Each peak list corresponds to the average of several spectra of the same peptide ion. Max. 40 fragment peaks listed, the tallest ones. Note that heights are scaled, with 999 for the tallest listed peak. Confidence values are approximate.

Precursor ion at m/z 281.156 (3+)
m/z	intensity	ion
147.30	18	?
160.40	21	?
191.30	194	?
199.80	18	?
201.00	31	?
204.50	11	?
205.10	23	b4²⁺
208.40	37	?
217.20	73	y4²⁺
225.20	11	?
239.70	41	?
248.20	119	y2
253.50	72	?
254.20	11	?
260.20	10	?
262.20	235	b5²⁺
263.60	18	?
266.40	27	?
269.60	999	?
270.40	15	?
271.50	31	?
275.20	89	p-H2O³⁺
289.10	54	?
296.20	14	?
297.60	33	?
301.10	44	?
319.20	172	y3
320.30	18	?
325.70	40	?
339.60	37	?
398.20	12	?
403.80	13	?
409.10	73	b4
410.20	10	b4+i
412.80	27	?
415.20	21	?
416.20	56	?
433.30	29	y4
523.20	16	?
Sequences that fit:
1. SHALNATK (confidence 99%)
Modified residues: none; Monoisotopic mass: 840.4454 Da; Share of listed intensity explained: 30%; Protein match: Large ribosomal subunit protein bL28 (rpmB, P0A7M2); Order not fixed by the main ion series: S1-L4, T7-K8

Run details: Biological source: Escherichia coli. Fragmentation method: CID. Expect fragment mass errors of up to 0.5 m/z.